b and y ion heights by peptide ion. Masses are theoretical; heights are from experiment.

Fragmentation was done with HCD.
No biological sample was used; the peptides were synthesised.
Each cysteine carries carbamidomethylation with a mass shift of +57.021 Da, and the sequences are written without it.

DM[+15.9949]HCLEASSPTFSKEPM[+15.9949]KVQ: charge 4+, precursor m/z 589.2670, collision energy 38
147.076 100 y1
246.145 31 y2
263.070 6 b2
280.583 5 b4(2+)
309.668 18 y5(2+)
337.125 10 b5(2+)
374.189 9 y6(2+)
374.240 33 y3
400.129 43 b3
401.647 22 b6(2+)
436.560 32 y11(3+)
437.165 8 b7(2+)
438.236 18 y7(2+)
480.681 5 b8(2+)
481.752 23 y8(2+)
521.275 8 y4
555.287 30 y9(2+)
560.159 80 b4
605.810 42 y10(2+)
618.328 100 y5
654.337 42 y11(2+)
673.243 58 b5
697.853 6 y12(2+)
741.369 5 y13(2+)
747.371 16 y6
802.286 65 b6
873.323 26 b7
875.466 9 y7
960.355 5 b8
962.498 20 y8
1109.566 8 y9
1210.614 6 y10

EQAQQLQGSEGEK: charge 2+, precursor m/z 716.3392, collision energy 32
147.113 10 y1
258.108 38 b2
276.155 3 y2
329.146 11 b3
333.177 28 y3
367.669 1 y7(2+)
424.211 2 y8(2+)
457.204 6 b4
462.219 15 y4
488.241 1 y9(2+)
549.251 20 y5
552.270 6 y10(2+)
585.263 5 b5
587.789 1 y11(2+)
606.273 100 y6
698.347 5 b6
734.332 52 y7
826.405 1 b7
847.416 79 y8
970.459 1 b9
975.474 47 y9
1103.533 19 y10
1156.523 2 b11
1174.570 52 y11
1285.566 1 b12

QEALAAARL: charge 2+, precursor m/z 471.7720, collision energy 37
132.102 9 y1
258.108 9 b2
288.203 3 y2
329.146 7 b3
359.240 12 y3
406.225 21 b8(2+)
430.277 37 y4
501.314 100 y5
614.398 34 y6
685.436 57 y7
814.478 12 y8

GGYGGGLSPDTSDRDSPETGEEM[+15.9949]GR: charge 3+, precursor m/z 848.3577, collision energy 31
115.050 4 b2
175.119 24 y1
278.114 19 b3
335.135 11 b4
398.169 12 y7(2+)
449.178 6 b6
511.216 10 y9(2+)
649.294 12 b8
690.296 20 y12(2+)
694.282 9 y6
795.330 12 y7
810.350 23 b17(2+)
841.850 32 y15(2+)
899.363 9 y16(2+)
947.890 100 y17(2+)
991.406 77 y18(2+)
1047.948 20 y19(2+)
1076.458 26 y20(2+)
1104.969 23 y21(2+)
1133.480 40 y22(2+)
1223.484 11 y11

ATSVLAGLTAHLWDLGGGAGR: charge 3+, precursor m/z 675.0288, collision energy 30
173.092 12 b2
175.119 3 y1
232.140 1 y2
260.124 4 b3
359.193 7 b4
360.199 2 y4
417.220 7 y5
472.277 4 b5
474.242 16 y6
569.791 19 y11(2+)
587.326 24 y7
600.335 1 b7
605.310 10 y12(2+)
655.834 15 y13(2+)
702.353 16 y8
712.376 11 y14(2+)
740.886 75 y15(2+)
776.405 100 y16(2+)
832.947 96 y17(2+)
882.481 16 y18(2+)
888.432 40 y9
925.997 41 y19(2+)
976.521 1 y20(2+)
1001.516 29 y10
1138.575 19 y11
1209.612 8 y12
1310.660 8 y13
1480.766 1 y15

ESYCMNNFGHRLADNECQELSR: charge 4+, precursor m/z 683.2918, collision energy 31
175.119 73 y1
217.082 28 b2
262.151 52 y2
375.235 89 y3
396.687 8 y6(2+)
504.278 85 y4
632.336 100 y5
687.317 13 y17(3+)
792.367 44 y6
814.384 15 y13(2+)
842.895 33 y14(2+)
916.429 26 y15(2+)
973.450 17 y16(2+)
1030.472 32 y17(2+)
1035.452 22 y8
1095.992 14 y18(2+)

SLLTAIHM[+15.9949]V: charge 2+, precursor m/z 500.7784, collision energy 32
118.086 22 y1
201.123 100 b2
265.122 14 y2
314.207 11 b3
402.181 82 y3
515.265 20 y4
586.302 40 y5
687.349 72 y6
736.435 25 b7
800.433 53 y7

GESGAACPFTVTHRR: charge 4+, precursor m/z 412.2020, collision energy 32
175.119 16 y1
187.071 10 b2
274.103 2 b3
285.167 1 y4(2+)
331.125 1 b4
331.220 1 y2
334.701 2 y5(2+)
338.526 6 y8(3+)
385.225 17 y6(2+)
402.162 10 b5
458.759 24 y7(2+)
468.279 2 y3
473.199 6 b6
507.286 100 y8(2+)
569.327 4 y4
587.301 12 y9(2+)
622.819 10 y10(2+)
658.338 5 y11(2+)
668.395 1 y5
686.849 4 y12(2+)
769.443 3 y6
916.511 2 y7